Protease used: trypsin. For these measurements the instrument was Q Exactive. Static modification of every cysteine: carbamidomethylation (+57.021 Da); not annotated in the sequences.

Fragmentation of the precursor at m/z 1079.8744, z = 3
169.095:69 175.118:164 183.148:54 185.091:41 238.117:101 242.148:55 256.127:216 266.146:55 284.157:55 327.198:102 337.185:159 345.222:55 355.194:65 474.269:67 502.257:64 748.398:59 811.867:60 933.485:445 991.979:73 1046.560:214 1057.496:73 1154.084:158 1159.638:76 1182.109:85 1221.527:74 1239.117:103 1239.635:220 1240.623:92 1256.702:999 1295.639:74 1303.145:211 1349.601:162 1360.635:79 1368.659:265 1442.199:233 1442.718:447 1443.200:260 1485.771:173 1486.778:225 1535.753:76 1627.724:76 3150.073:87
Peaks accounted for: {"175.118": "y1", "345.222": "y3", "748.398": "y7", "933.485": "y9", "1046.560": "y10", "1159.638": "y11", "1256.702": "y12", "1182.109": "y23²⁺", "1239.117": "y24²⁺", "1303.145": "y25²⁺", "1368.659": "y26²⁺", "1442.199": "y27²⁺", "169.095": "b2", "256.127": "b3", "355.194": "b4", "502.257": "b5", "238.117": "b3-H2O", "337.185": "b4-H2O", "327.198": "a4", "474.269": "a5", "185.091": "internal PS", "242.148": "internal LQ", "266.146": "internal PSV-H2O", "284.157": "internal PSV"}
Leading candidate: APSVFMQNGGATSLQQLNDPLINANAFAAVR, carrying a sodium ion in place of a proton (+21.982 Da) at an undetermined site
Estimated confidence: 0.40
Other possibilities: another sequence or form [0.60]
Neutral mass: 3236.601 Da